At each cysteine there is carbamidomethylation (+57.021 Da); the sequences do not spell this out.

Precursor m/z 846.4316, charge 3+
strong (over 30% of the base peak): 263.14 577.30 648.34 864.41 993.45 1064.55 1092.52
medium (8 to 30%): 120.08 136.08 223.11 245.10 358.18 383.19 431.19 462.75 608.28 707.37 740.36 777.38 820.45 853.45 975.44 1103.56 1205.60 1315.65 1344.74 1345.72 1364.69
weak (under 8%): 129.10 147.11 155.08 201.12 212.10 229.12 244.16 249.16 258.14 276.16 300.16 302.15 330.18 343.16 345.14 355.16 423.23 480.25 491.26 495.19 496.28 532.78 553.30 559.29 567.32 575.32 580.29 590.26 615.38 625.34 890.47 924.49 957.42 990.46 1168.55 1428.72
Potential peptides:
1) SYPM[Oxidation]IPGIDLAGTIVESEAPGFEK (90%)
Chemical formula: C114H177N25O38S
Calculated monoisotopic mass: 2536.2407 Da
Precursor error: +12.7 ppm
Share of listed intensity explained: 65%
Measured neutral mass: 2536.273 Da
Stretches of unproven order: S1-M4, P6-D9, A11-T13
Labelled peaks:
- 147.11: y1
- 276.16: y2
- 423.23: y3
- 480.25: y4
- 577.30: y5
- 648.34: y6
- 777.38: y7
- 864.41: y8
- 993.45: y9
- 1092.52: y10
- 1205.60: y11
- 495.19: b4
- 608.28: b5
- 990.46: b9
- 1103.56: b10
- 129.10: y1-H2O
- 258.14: y2-H2O
- 559.29: y5-H2O
- 975.44: y9-H2O
- 431.19: b4-CH4SO
- 590.26: b5-H2O
- 223.11: a2
- 155.08: int(PG)
- 201.12: int(ID-CO)
- 229.12: int(ID)
- 245.10: int(PM[Oxidation])
- 300.16: int(DLA)
- 302.15: int(PGF)
- 355.16: int(EAPG)
- 358.18: int(PM[Oxidation]I)
- 383.19: int(PGID)
- 496.28: int(PGIDL)
- 567.32: int(PGIDLA)
- 625.34: int(PM[Oxidation]IPGI)
- 120.08: immonium F
- 136.08: immonium Y

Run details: Organism of origin: Staphylococcus aureus. Digestion protease: trypsin. What were the spectra measured on? Orbitrap Fusion Lumos.